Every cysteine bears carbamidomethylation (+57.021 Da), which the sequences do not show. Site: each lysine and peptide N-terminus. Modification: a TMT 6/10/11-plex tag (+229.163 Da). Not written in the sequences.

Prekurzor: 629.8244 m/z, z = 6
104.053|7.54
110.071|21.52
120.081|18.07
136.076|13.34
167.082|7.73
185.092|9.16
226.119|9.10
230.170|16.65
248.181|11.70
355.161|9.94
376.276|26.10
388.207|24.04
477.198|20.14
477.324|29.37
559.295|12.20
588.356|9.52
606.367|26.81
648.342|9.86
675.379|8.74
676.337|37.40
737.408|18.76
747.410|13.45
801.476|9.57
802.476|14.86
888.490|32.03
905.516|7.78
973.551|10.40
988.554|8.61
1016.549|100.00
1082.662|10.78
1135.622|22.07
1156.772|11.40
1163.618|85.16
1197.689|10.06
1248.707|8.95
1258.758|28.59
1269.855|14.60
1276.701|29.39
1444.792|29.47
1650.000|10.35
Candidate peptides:
1) GHDHVLQFLVSIPSYEPQETDSLSQMETK | 90%
PTMs: only the fixed ones
Formula: C161[13C]8H263N39[15N]2O54S
Calculated monoisotopic mass: 3772.9024 Da
Precursor mass error: +0.1 ppm
Bonds covered: 10 of 28
Source protein: Periplakin (PPL, O60437)
Species: Homo sapiens
Residues the ladder does not order: G1-H4, V10-Q25
Peak identities: 1016.549: b7+ | 1163.618: b8+ | 676.337: b4+ | 888.490: b6+ | 1444.792: b11-H2O+ | 1276.701: b9+ | 477.324: y2+ | 606.367: y3+ | 376.276: y1+ | 388.207: b5++ | 1135.622: a8+ | 110.071: H immonium | 477.198: internal PSYE | 737.408: y4+ | 120.081: F immonium | 230.170: tag ion | 136.076: Y immonium | 355.161: internal EPQ | 648.342: a4+ | 588.356: y3-H2O+ | 185.092: internal PS | 226.119: b4+++ | 1248.707: a9+ | 988.554: a7+ | 167.082: internal PS-H2O | 104.053: M immonium

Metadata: Source species: Homo sapiens. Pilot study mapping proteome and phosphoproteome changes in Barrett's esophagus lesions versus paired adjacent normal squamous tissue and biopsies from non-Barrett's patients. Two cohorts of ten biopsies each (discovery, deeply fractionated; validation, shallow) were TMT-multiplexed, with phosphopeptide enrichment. Experimental condition: material: esophageal biopsy; multiplexed: Barrett's esophagus, paired adjacent normal and non-Barrett's control biopsies. The protein sample was treated with trypsin for digestion. The peptides were measured on Q Exactive HF-X. The peak lists were processed by MaxQuant, which moves fragments of known charge to their 1+ m/z.